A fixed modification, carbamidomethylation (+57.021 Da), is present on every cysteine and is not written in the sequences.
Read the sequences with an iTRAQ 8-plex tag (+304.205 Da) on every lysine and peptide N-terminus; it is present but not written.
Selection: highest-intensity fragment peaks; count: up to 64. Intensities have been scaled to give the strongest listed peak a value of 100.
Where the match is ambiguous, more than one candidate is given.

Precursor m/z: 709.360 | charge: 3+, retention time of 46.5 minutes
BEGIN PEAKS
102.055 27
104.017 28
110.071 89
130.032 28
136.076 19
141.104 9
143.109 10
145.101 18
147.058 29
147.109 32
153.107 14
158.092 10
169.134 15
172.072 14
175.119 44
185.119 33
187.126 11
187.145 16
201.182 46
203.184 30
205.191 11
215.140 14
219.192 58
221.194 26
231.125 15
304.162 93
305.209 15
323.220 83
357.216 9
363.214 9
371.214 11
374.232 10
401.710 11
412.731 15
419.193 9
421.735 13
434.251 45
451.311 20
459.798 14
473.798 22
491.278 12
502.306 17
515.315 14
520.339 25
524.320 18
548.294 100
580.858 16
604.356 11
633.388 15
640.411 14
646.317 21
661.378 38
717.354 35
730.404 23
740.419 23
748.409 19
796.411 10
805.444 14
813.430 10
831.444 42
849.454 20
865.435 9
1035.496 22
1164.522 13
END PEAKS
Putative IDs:
  ENLSTIEGNFANIDER (99%)
Formula: C83[13C]7H144N25[15N]O33
Monoisotopic mass: 2125.0594 Da
Protein: Dynactin subunit 2 (DCTN2, A0A8C2S559)
Protein's organism: Capra hircus
Precursor neutral mass: 2125.058 Da
Identified fragments:
BEGIN PEAKS
102.055 27 <immonium E>
104.017 28 <unassigned>
110.071 89 <unassigned>
130.032 28 <unassigned>
136.076 19 <unassigned>
141.104 9 <unassigned>
143.109 10 <unassigned>
145.101 18 <unassigned>
147.058 29 <unassigned>
147.109 32 <unassigned>
153.107 14 <unassigned>
158.092 10 <y1-NH3>
169.134 15 <unassigned>
172.072 14 <unassigned>
175.119 44 <y1>
185.119 33 <unassigned>
187.126 11 <unassigned>
187.145 16 <unassigned>
201.182 46 <unassigned>
203.184 30 <unassigned>
205.191 11 <unassigned>
215.140 14 <unassigned>
219.192 58 <unassigned>
221.194 26 <unassigned>
231.125 15 <unassigned>
304.162 93 <y2>
305.209 15 <whole tag>
323.220 83 <unassigned>
357.216 9 <unassigned>
363.214 9 <unassigned>
371.214 11 <unassigned>
374.232 10 <unassigned>
401.710 11 <unassigned>
412.731 15 <unassigned>
419.193 9 <y3>
421.735 13 <unassigned>
434.251 45 <b1>
451.311 20 <unassigned>
459.798 14 <unassigned>
473.798 22 <unassigned>
491.278 12 <unassigned>
502.306 17 <unassigned>
515.315 14 <unassigned>
520.339 25 <unassigned>
524.320 18 <unassigned>
548.294 100 <b2>
580.858 16 <unassigned>
604.356 11 <unassigned>
633.388 15 <a3>
640.411 14 <unassigned>
646.317 21 <y5>
661.378 38 <b3>
717.354 35 <y6>
730.404 23 <b4-H2O>
740.419 23 <unassigned>
748.409 19 <b4>
796.411 10 <unassigned>
805.444 14 <unassigned>
813.430 10 <unassigned>
831.444 42 <b5-H2O>
849.454 20 <b5>
865.435 9 <unassigned>
1035.496 22 <y9>
1164.522 13 <y10>
END PEAKS

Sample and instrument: The sample under study is from Capra hircus. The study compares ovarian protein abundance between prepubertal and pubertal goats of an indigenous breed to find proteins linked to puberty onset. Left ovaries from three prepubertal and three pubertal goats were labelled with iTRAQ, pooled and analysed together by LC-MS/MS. Experimental condition: strain: Anhui white goat; material: ovary; itraq mix: prepubertal and pubertal ovaries. Peptides were generated by digestion with trypsin. Instrument for these spectra: Q Exactive HF.